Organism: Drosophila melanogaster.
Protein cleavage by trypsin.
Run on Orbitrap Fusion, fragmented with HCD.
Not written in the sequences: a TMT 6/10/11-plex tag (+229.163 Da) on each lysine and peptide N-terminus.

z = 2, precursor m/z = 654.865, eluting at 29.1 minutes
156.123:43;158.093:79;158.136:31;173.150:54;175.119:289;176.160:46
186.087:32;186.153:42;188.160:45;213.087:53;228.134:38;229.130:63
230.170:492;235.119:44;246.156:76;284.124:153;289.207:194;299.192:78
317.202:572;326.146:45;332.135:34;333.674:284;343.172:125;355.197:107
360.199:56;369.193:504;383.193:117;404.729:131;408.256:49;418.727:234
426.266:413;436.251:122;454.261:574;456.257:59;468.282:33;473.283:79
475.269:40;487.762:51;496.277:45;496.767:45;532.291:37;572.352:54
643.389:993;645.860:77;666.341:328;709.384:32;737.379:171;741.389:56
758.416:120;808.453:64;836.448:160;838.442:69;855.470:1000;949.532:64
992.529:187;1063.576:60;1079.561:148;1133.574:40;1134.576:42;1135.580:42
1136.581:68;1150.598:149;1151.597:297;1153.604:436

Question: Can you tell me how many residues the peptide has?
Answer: Number of residues: 10.

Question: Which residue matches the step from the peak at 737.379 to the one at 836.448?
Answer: The gap comes to 99.069. The residue that fits is valine (V), residue mass 99.068.

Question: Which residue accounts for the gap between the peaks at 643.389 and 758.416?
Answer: Difference 115.027, in line with aspartate (D) (residue mass 115.027).

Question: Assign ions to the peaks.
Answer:
175.119 y1
246.156 y2
360.199 y3
473.283 y4
572.352 y5
643.389 y6
758.416 y7
855.470 y8
992.529 y9
496.767 y9^2
317.202 b1
454.261 b2
666.341 b4
737.379 b5
369.193 b5^2
836.448 b6
418.727 b6^2
949.532 b7
475.269 b7^2
1063.576 b8
532.291 b8^2
158.093 y1-NH3
229.130 y2-NH3
343.172 y3-NH3
456.257 y4-NH3
741.389 y7-NH3
838.442 y8-NH3
487.762 y9-H2O^2
436.251 b2-H2O
289.207 a1
426.266 a2
709.384 a5
808.453 a6
645.860 parent-H2O^2
186.087 int NA
213.087 int PD
228.134 int LN
235.119 int HP
284.124 int PDA
383.193 int PDAV
496.277 int PDAVL
230.170 whole tag

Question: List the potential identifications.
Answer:
#1 SHPDAVLNAR (near certain)

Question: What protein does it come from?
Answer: MIP04709p (CG14439-RA, C3KGN5), residues 472 to 481 (other genes whose proteins hold it: 1).

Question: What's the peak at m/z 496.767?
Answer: It is y9^2 at m/z 496.767: the last 9 residues (HPDAVLNAR), charge 2+.

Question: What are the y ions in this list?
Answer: y1, y2, y3, y4, y5, y6, y7, y8 and y9.